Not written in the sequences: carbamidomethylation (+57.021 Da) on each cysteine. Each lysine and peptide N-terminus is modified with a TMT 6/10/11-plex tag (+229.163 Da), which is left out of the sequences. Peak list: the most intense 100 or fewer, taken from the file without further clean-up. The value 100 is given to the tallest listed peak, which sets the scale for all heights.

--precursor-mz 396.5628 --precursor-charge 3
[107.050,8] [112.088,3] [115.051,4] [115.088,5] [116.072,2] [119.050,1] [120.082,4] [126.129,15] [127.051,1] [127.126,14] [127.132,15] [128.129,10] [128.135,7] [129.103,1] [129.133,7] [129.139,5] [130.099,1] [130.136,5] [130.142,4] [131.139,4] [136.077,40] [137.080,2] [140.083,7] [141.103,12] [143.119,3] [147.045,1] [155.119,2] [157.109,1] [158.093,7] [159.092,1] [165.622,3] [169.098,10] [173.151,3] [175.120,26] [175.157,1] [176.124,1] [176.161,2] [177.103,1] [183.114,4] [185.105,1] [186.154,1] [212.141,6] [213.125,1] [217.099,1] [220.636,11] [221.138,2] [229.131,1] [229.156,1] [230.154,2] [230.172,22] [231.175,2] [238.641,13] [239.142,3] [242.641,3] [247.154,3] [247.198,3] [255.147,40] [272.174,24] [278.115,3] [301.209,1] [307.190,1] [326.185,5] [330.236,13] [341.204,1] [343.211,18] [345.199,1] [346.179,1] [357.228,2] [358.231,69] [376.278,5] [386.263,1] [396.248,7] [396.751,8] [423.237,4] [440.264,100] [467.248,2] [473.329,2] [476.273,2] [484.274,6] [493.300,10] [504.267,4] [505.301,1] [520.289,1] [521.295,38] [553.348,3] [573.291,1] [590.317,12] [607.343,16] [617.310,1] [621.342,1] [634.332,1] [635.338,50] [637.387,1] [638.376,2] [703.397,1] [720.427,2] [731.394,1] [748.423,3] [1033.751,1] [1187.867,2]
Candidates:
1. QYNLPAPR	0.99
Mods: only the fixed ones | Calculated monoisotopic mass: 1186.6661 Da | Precursor error: +0.4 ppm | Matched intensity: 80% | Backbone bonds with an ion: 7 of 7 | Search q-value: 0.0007 | Protein: Hypothetical membrane associated protein (H16_A0407, Q0KEL4) | Residues the ladder does not order: none
Ions assigned: 112.088 imm(R-NH3), 126.129 reporter, 127.126 reporter, 127.132 reporter, 128.129 reporter, 128.135 reporter, 129.133 reporter, 129.139 reporter, 130.136 reporter, 130.142 reporter, 131.139 reporter, 136.077 imm(Y), 137.080 imm(Y) isotope, 141.103 int. PA-CO, 157.109 y1-H2O, 158.093 y1-NH3, 169.098 int. PA, 175.120 y1, 176.124 y1 isotope, 220.636 y4^2, 221.138 y4^2 isotope, 230.172 whole tag, 231.175 whole tag isotope, 255.147 y2-NH3, 272.174 y2, 278.115 int. YN, 326.185 y3-NH3, 330.236 a1, 343.211 y3, 358.231 b1, 423.237 y4-NH3, 440.264 y4, 493.300 a2, 504.267 b2-NH3, 521.295 b2, 553.348 y5, 607.343 a3, 635.338 b3, 720.427 a4, 731.394 b4-NH3, 748.423 b4

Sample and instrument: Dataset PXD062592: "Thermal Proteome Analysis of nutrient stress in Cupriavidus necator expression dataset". The analysed material came from Cupriavidus necator H16. Conditions of this sample: strain: H16; material: cells. The sample was digested using trypsin. Tandem mass spectra were obtained on Q Exactive. Fragments with a clear isotope pattern were recalculated as singly charged ions.